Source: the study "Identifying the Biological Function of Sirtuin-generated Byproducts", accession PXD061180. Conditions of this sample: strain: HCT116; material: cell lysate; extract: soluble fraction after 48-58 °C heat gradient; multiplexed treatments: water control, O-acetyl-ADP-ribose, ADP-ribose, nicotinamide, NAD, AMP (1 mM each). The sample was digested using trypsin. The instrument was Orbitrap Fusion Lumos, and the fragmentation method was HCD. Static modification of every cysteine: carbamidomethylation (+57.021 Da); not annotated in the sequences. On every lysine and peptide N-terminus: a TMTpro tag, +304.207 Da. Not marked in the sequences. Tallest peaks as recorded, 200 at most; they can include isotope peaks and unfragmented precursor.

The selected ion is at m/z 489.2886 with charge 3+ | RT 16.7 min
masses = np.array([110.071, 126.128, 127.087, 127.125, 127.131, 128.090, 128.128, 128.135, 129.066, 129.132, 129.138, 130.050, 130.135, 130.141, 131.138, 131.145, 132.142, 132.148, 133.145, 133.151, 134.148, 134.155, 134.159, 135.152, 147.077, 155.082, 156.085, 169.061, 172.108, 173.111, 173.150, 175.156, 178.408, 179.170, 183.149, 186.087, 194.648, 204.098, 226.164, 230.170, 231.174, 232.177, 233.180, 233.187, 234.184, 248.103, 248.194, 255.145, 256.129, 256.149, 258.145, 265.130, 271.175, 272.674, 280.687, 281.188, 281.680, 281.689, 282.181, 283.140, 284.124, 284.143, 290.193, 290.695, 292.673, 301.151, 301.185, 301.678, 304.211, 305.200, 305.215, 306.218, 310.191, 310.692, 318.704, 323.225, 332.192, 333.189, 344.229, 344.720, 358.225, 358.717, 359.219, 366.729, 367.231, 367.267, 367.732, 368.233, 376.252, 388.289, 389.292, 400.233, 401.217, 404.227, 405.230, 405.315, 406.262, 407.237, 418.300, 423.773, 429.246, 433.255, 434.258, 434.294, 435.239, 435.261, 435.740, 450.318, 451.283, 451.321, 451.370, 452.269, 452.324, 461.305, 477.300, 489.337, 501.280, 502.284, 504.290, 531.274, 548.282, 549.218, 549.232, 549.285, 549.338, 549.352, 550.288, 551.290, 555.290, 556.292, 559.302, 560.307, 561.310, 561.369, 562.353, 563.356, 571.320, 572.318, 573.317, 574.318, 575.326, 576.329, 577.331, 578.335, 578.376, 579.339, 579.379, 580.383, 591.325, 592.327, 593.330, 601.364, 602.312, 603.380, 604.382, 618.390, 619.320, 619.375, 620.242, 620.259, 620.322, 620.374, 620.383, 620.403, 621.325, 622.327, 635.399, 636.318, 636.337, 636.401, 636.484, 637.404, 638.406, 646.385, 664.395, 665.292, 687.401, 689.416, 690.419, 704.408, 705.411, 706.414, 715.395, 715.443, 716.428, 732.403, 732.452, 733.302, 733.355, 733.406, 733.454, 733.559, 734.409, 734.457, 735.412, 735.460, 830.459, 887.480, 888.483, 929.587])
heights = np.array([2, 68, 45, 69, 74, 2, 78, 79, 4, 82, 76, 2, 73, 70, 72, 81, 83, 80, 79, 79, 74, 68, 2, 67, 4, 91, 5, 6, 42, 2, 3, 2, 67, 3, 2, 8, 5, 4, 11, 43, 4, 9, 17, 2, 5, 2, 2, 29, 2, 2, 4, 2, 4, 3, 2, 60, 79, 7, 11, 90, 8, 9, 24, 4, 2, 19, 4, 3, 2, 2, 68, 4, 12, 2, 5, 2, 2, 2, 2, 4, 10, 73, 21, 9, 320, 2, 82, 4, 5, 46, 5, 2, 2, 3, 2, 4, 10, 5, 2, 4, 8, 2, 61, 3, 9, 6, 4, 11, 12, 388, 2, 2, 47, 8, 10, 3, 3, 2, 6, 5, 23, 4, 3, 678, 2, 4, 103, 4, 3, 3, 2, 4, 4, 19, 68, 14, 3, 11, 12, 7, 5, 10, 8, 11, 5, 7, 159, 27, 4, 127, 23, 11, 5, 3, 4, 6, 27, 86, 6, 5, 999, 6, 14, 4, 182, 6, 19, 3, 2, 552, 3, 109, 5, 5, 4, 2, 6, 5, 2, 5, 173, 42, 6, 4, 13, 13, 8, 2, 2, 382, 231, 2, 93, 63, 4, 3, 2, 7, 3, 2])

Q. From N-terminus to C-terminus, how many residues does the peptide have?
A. Residue count: 8.

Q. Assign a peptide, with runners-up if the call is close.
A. EDALPGQK
Match confidence: 0.99
Next best: nothing close

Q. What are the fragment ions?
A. 126.13 -> reporter ion; 127.09 -> int(PG-CO); 127.13 -> reporter ion; 127.13 -> reporter ion; 128.09 -> int(PG-CO)+i; 128.13 -> reporter ion; 128.14 -> reporter ion; 129.13 -> reporter ion; 129.14 -> reporter ion; 130.14 -> reporter ion; 130.14 -> reporter ion; 131.14 -> reporter ion; 131.15 -> reporter ion; 132.14 -> reporter ion; 132.15 -> reporter ion; 133.15 -> reporter ion; 133.15 -> reporter ion; 134.15 -> reporter ion; 134.16 -> reporter ion; 134.16 -> reporter ion; 135.15 -> reporter ion; 155.08 -> int(PG); 156.09 -> int(PG)+i; 186.09 -> int(GQ); 226.16 -> y1(2+); 281.68 -> y2-NH3(2+); 282.18 -> int(ALP); 283.14 -> int(PGQ); 284.14 -> int(PGQ)+i; 290.19 -> y2(2+); 290.70 -> y2(2+)+i; 305.22 -> intact tag; 306.22 -> intact tag+i; 310.19 -> y3-NH3(2+); 310.69 -> y3-NH3(2+)+i; 318.70 -> y3(2+); 358.72 -> y4-NH3(2+); 359.22 -> y4-NH3(2+)+i; 367.23 -> y4(2+); 367.73 -> y4(2+)+i; 368.23 -> y4(2+)+2i; 406.26 -> a1; 423.77 -> y5(2+); 434.26 -> b1; 434.29 -> y1-NH3; 435.26 -> b1+i; 451.32 -> y1; 452.32 -> y1+i; 531.27 -> b2-H2O; 549.29 -> b2; 550.29 -> b2+i; 551.29 -> b2+2i; 561.37 -> y2-H2O; 562.35 -> y2-NH3; 563.36 -> y2-NH3+i; 579.38 -> y2; 580.38 -> y2+i; 592.33 -> a3; 593.33 -> a3+i; 602.31 -> b3-H2O; 618.39 -> y3-H2O; 619.38 -> y3-NH3; 620.32 -> b3; 636.40 -> y3; 637.40 -> y3+i; 638.41 -> y3+2i; 705.41 -> a4; 706.41 -> a4+i; 715.40 -> b4-H2O; 715.44 -> y4-H2O; 716.43 -> y4-NH3; 733.41 -> b4; 733.45 -> y4; 734.41 -> b4+i; 734.46 -> y4+i; 735.41 -> b4+2i; 735.46 -> y4+2i; 830.46 -> b5; 887.48 -> b6; 888.48 -> b6+i

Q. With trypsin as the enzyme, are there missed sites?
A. Missed cleavages: none.

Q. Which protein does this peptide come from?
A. Basigin (BSG, P35613), residues 180 to 187.

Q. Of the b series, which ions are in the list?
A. b1, b2, b3, b4, b5 and b6.